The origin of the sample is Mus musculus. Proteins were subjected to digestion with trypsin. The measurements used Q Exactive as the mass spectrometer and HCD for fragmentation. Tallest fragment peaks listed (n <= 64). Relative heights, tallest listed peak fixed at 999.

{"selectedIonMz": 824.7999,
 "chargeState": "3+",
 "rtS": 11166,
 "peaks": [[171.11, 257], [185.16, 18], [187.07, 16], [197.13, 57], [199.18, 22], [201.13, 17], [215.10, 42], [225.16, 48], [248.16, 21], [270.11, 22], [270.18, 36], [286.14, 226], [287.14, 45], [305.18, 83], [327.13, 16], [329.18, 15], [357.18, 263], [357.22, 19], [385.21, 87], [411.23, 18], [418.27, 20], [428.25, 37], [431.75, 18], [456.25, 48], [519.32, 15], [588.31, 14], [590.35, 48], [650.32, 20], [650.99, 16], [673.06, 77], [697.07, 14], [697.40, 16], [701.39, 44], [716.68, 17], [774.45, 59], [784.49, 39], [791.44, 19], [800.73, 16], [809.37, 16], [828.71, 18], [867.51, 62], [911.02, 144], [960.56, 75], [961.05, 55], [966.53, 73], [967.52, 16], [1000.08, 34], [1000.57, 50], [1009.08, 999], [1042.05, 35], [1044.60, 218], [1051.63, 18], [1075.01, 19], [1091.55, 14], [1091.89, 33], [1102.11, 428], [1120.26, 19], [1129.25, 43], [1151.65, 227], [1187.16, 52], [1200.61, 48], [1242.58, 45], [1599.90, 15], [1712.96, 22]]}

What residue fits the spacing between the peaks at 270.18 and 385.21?
The residue matching the gap of 115.03 is aspartate (D), residue mass 115.03.

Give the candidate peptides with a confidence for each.
VAVDAPVSSVALRQLGGYVATIGTK (prob. 99%)

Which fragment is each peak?
  171.11 b2
  187.07 DA internal
  197.13 PV internal
  201.13 y4-NH3++
  215.10 VD internal
  248.16 y2
  270.18 b3
  286.14 AVD internal
  305.18 y3
  357.18 AVDA internal
  385.21 b4
  418.27 y4
  428.25 a5
  456.25 b5
  519.32 y5
  590.35 y6
  697.40 b14++
  774.45 y15++
  867.51 y17++
  911.02 y18++
  960.56 y19++
  966.53 y10
  1000.08 y20-H2O++
  1000.57 y20-NH3++
  1009.08 y20++
  1044.60 y21++
  1102.11 y22++
  1151.65 y23++
  1187.16 y24++

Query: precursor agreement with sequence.
Calculated m/z: 824.7989; error: +1.3 ppm.

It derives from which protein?
Regucalcin (Rgn, Q64374), residues 52 to 76.

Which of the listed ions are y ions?
y2, y3, y4, y5, y6, y10, y15, y17, y18, y19, y20, y21, y22, y23 and y24.